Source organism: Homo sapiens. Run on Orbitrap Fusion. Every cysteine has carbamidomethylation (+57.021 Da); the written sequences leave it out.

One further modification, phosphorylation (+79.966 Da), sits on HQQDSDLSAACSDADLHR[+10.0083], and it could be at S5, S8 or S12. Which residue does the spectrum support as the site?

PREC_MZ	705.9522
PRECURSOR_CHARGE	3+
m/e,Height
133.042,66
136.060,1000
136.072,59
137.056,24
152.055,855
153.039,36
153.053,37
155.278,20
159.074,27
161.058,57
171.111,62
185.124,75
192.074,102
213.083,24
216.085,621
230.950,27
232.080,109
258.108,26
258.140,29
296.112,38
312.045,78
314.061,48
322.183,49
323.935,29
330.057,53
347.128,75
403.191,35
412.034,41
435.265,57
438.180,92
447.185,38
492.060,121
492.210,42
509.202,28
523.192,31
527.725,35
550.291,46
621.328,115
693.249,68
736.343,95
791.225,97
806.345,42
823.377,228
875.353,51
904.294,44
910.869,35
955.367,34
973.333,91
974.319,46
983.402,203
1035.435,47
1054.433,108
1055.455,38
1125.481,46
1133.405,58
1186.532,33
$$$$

b6+ at 791.225 and b7+ at 904.294 can be matched with the modification on S5, but not with it on S8. The observation of y7+ at 823.377, y8+ at 983.402 and y9+ at 1054.433 is consistent with S5 and inconsistent with S12. The modification is located at S5, i.e. HQQDS[+79.9663]DLSAACSDADLHR[+10.0083].

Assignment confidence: 99%
Ion assignments:
185.124 → y1+
322.183 → y2+
435.265 → y3+
550.291 → y4+
621.328 → y5+
736.343 → y6+
823.377 → y7+
983.402 → y8+
492.210 → y8++
1054.433 → y9+
527.725 → y9++
1125.481 → y10+
509.202 → b4+
791.225 → b6+
904.294 → b7+
1133.405 → b10+
403.191 → y7-H2O++
693.249 → b6-H3PO4+
347.128 → b6-H3PO4++
806.345 → b7-H3PO4+
973.333 → b8-H2O+
974.319 → b8-NH3+
447.185 → b8-H3PO4++
523.192 → b9-NH3++
1035.435 → b10-H3PO4+
133.042 → immonium C(cam)